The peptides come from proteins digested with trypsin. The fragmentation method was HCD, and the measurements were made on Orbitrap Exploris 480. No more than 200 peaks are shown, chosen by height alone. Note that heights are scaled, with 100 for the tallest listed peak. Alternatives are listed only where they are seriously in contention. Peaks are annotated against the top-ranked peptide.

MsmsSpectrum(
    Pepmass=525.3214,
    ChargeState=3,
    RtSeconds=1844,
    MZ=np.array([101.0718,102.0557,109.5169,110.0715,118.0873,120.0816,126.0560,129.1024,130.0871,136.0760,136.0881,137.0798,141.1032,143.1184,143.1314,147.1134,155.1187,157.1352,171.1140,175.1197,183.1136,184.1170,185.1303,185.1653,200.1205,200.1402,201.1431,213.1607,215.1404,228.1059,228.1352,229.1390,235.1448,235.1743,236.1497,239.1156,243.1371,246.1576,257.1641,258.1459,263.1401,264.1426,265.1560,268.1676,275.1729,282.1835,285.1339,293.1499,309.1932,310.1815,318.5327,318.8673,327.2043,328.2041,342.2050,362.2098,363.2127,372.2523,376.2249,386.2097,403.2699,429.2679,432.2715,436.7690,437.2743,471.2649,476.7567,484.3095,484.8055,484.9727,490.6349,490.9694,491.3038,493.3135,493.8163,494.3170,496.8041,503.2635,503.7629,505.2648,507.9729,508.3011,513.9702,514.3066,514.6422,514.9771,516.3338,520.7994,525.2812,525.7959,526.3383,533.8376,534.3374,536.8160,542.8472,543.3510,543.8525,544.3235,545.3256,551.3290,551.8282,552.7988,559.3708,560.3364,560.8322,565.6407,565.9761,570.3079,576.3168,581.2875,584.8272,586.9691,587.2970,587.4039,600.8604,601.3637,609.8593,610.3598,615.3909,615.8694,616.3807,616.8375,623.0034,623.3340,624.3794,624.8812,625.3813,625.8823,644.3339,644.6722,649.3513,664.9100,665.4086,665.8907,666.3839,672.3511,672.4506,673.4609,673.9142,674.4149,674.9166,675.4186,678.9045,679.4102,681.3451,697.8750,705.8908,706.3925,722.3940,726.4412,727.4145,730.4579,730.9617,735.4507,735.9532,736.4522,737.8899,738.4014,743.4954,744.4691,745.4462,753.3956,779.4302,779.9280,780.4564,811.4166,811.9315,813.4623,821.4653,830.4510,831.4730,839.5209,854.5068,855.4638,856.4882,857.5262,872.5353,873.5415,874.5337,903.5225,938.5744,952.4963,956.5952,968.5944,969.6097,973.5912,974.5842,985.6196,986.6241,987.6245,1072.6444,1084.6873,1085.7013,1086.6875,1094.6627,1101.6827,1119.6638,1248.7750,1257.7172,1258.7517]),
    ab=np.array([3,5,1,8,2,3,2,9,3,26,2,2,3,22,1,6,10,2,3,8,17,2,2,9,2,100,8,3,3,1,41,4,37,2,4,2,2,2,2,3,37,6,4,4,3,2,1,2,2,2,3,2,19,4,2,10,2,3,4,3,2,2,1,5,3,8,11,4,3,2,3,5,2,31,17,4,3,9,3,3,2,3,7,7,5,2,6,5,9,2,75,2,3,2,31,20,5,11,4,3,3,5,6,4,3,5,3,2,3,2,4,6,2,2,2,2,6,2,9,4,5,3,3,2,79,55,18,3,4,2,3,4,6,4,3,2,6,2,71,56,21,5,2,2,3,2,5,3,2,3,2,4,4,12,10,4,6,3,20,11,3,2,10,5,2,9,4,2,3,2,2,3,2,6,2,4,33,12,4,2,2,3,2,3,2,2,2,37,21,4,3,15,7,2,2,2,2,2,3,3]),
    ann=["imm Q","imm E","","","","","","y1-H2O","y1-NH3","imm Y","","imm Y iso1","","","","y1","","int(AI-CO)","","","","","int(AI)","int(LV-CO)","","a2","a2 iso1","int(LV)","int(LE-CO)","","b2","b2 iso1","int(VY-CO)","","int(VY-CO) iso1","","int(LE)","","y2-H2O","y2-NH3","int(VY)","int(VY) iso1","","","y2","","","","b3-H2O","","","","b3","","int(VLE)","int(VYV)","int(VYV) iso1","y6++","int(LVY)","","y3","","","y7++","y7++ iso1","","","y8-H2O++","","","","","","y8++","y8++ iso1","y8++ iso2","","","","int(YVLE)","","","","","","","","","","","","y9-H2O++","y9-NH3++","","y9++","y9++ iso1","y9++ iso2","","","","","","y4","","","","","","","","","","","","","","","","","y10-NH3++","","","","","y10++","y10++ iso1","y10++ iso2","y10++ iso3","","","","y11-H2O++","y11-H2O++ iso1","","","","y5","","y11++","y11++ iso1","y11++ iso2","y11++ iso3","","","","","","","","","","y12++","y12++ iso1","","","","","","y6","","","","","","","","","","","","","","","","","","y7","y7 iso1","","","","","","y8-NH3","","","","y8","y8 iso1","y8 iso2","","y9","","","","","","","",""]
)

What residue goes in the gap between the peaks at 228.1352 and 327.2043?
Taking the difference yields 99.0691, in agreement with valine (V), residue mass 99.0684.

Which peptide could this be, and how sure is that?
1. NLVYVLEAIRKQK, near certain, 99%